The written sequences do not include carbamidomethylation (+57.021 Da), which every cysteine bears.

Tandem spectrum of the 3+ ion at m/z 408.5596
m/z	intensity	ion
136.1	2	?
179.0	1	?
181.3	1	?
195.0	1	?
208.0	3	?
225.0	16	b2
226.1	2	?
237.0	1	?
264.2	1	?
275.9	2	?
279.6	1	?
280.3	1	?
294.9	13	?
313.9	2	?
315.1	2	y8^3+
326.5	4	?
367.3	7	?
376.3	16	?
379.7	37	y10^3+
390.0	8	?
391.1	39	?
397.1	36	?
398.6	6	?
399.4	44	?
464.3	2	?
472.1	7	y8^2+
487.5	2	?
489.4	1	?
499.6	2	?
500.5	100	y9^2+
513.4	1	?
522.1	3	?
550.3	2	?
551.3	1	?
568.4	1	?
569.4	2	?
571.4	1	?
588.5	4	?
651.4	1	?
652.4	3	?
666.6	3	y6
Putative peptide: SHGNR[Label:13C(6)]PSTTVR[Label:13C(6)] (prob. 99%)
Formula: C36[13C]12H82N20O17 | Precursor mass error: +0.0 ppm | Explained intensity: 43% | Cleavages seen: 4 of 10 | Protein: Katanin p60 ATPase-containing subunit A1 (KATNA1, O75449) | Order not fixed by the main ion series: N4-R5, P6-R11

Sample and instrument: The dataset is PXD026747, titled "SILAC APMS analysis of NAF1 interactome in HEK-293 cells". Species of origin: Homo sapiens. Affinity purification of GFP-tagged H/ACA RNP proteins (NAF1, NHP2, GAR1) from inducible HEK293 cells with SILAC labelling against control cells without the tagged protein. The aim is to map the interactome and the assembly intermediates of box H/ACA RNPs. The proteins had been digested by trypsin. The data come from LTQ Orbitrap Elite. Low-resolution MS/MS; allow 0.5 m/z on fragment masses.